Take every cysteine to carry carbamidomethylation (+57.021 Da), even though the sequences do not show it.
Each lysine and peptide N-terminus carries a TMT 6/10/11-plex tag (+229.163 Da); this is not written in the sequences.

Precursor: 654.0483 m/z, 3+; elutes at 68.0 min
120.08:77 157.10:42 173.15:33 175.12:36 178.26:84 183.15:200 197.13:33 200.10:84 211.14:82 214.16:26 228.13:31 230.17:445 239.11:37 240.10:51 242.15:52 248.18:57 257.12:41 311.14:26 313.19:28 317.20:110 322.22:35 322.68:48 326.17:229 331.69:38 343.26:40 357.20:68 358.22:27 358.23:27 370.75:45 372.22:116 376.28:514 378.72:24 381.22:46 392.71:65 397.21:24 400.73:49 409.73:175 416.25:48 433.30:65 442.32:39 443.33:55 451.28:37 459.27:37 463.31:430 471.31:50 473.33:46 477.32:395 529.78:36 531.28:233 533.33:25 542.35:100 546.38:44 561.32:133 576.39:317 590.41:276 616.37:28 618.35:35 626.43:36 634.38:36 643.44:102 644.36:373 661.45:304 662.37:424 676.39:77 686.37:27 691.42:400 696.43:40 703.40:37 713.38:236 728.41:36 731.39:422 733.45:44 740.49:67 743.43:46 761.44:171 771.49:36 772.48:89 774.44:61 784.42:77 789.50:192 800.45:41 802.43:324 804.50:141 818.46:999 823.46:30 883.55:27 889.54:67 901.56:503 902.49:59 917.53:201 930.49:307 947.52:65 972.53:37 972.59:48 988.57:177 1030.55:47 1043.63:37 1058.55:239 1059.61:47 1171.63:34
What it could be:
- WDLSAQQIQALTK (prob. 0.99)
Calculated mass: 1959.1195 Da
Precursor mass error: +1.8 ppm
Cleavages seen: 12 of 12
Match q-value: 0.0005
Precursor neutral mass: 1959.123 Da
Annotated peaks: 230.17 -> tag ion, 313.19 -> internal-IQA, 322.22 -> y(4)-H2O++, 376.28 -> y(1), 416.25 -> b(1), 477.32 -> y(2), 531.28 -> b(2), 590.41 -> y(3), 616.37 -> a(3), 643.44 -> y(4)-H2O, 644.36 -> b(3), 661.45 -> y(4), 703.40 -> a(4), 713.38 -> b(4)-H2O, 731.39 -> b(4), 771.49 -> y(5)-H2O, 772.48 -> y(5)-NH3, 774.44 -> a(5), 784.42 -> b(5)-H2O, 789.50 -> y(5), 802.43 -> b(5), 902.49 -> a(6), 930.49 -> b(6), 1030.55 -> a(7), 1058.55 -> b(7), 1171.63 -> b(8)
Probably mixed in: SPFTVGVAAPLDLSK, 3+, precursor 654.06. Ions: 463.31 -> y(2), 561.32 -> b(3), 576.39 -> y(3), 662.37 -> b(4), 691.42 -> y(4), 761.44 -> b(5), 804.50 -> y(5), 818.46 -> b(6), 901.56 -> y(6), 917.53 -> b(7), 972.59 -> y(7), 988.57 -> b(8), 1043.63 -> y(8), 1059.61 -> b(9)

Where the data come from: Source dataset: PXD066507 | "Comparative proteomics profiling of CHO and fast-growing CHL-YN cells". Derived from Cricetulus griseus. Conditions of this sample: tmt channels: CHO-K1-IgG cells, CHL-YN-IgG cells, lung tissue (triplicates); fraction: 24. The protease used was trypsin. Instrument and fragmentation method: Orbitrap Fusion Lumos, HCD.